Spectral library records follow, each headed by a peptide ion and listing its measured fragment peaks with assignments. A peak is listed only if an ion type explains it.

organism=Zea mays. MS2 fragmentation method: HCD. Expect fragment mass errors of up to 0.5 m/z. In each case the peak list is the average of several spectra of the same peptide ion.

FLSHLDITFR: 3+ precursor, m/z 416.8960
764.5; 100 "y6+" | 651.4; 81 "y5+"
423.3; 32 "y3+" | 233.2; 27 "a2+"
765.5; 25 "y6+ iso1" | 652.4; 23 "y5+ iso1"
494.9; 17 "y8++" | 320.2; 14 "a3+"
406.3; 10 "y3-NH3+" | 901.6; 8 "y7+"
348.2; 7 "b3+" | 519.4; 5 "y4-NH3+"
713.4; 5 "b6+" | 518.4; 4 "y4-H2O+"
746.6; 4 "y6-H2O+" | 988.6; 3 "y8+"
457.3; 3 "a4+" | 542.4; 2 "y9-H2O++"
Chance of being right: 99%

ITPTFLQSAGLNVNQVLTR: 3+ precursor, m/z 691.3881
730.5; 100 "y6+" | 187.2; 64 "a2+"
943.6; 53 "y8+" | 175.1; 50 "y1+"
389.3; 50 "y3+" | 1271.8; 36 "y12+"
616.4; 30 "y5+" | 1113.7; 27 "y10+"
731.6; 27 "y6+ iso1" | 542.4; 26 "b5-H2O+"
829.6; 26 "y7+" | 926.6; 24 "y8-NH3+"
276.2; 24 "y2+" | 488.4; 24 "y4+"
784.6; 21 "b7-NH3+" | 713.4; 20 "y6-NH3+"
294.2; 20 "b3-H2O+"
Chance of being right: 99%

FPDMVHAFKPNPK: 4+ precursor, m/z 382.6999
455.3; 100 "y4+" | 244.2; 95 "y2+"
470.0; 45 "y8++" | 226.2; 41 "y2-H2O+"
147.2; 39 "y1+" | 801.6; 36 "y7+"
730.5; 26 "y6+" | 456.3; 23 "y4+ iso1"
130.1; 23 "y1-NH3+" | 438.3; 22 "y4-NH3+"
642.6; 18 "y11++" | 583.4; 18 "y5+"
802.6; 17 "y7+ iso1" | 731.5; 16 "y6+ iso1"
938.7; 15 "y8+"
Chance of being right: 99%